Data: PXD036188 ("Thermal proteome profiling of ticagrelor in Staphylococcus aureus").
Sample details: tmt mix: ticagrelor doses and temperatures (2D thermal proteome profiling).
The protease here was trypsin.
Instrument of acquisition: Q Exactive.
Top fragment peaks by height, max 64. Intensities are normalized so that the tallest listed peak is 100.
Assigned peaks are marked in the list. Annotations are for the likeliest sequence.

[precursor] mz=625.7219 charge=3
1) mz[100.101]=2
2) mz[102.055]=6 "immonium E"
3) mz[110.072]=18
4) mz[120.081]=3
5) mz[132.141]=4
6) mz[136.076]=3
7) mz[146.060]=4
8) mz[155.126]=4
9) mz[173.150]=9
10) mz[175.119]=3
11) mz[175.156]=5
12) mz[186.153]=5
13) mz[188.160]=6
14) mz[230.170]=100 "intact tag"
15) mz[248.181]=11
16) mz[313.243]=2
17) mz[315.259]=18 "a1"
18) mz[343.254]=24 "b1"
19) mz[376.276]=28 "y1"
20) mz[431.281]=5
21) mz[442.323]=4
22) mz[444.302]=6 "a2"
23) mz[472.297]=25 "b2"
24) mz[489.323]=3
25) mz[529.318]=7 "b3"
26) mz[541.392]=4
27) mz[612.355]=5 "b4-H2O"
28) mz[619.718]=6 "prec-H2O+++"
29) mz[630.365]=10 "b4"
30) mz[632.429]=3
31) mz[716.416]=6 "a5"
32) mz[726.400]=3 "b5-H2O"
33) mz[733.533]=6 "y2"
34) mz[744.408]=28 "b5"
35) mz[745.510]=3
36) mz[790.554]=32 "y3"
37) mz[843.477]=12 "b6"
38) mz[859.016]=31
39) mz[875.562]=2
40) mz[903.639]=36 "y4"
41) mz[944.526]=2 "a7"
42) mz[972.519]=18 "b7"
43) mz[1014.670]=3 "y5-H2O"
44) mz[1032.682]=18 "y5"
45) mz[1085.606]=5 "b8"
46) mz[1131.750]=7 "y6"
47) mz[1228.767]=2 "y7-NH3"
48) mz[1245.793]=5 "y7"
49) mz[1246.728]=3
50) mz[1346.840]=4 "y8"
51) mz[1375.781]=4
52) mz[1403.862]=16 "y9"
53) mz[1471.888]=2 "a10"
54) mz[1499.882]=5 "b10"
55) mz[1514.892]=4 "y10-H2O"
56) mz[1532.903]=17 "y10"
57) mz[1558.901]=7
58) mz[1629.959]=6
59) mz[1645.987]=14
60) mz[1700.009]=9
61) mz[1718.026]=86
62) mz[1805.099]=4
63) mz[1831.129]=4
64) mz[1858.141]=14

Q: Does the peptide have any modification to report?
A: Yes, this peptide has a TMT 6/10/11-plex tag on the N-terminus, a TMT 6/10/11-plex tag on K10 and a TMT 6/10/11-plex tag on K11.

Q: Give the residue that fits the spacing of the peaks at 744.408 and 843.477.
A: That is a gap of 99.069, so it matches valine (V) (residue mass 99.068).

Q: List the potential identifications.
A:
1. (tmt)-LEGTNVELGK(tmt)K(tmt) (confidence 0.99)

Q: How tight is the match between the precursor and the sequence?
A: The deviation from the calculated m/z of 625.7221 is -0.4 ppm.

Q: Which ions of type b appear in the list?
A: b1, b2, b3, b4, b5, b6, b7, b8 and b10.

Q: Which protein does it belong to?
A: Succinate--CoA ligase [ADP-forming] subunit beta (sucC, P66871), residues 349 to 359.